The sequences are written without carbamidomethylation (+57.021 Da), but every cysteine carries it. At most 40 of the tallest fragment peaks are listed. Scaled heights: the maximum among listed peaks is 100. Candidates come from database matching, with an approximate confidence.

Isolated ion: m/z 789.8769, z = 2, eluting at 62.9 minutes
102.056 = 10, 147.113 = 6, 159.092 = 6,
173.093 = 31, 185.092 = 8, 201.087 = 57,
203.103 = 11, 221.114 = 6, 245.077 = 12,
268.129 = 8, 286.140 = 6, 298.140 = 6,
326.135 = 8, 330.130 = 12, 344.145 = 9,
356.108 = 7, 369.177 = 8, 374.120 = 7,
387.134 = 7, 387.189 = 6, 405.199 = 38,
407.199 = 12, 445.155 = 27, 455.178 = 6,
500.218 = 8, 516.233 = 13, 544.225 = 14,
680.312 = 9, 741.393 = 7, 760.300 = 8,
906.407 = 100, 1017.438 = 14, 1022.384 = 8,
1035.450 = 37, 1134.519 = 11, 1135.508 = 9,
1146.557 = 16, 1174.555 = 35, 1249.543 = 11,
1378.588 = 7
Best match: RQDDLISCSVPSTT
Conf.: toss-up, 60%
Observed mass: 1577.739 Da
Interpreted peaks: 102.056 is y1-H2O | 203.103 is y2-H2O | 221.114 is y2 | 387.189 is y4-H2O | 405.199 is y4 | 741.393 is b6 | 1146.557 is a10 | 1174.555 is b10

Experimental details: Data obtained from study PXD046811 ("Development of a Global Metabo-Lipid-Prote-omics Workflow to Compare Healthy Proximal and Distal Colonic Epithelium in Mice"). The sample analysed here came from Mus musculus. Proximal and distal colonic epithelium of healthy wild-type mice were compared using a combined metabolomics, lipidomics and proteomics workflow. Each colon region was sampled from four mice in three biopsies each. The proteomics data are label-free. Sample conditions: genotype: wild type; health: healthy. Cleaved with trypsin. Mass spectrometer: Q Exactive HF-X. Fragmentation method: HCD.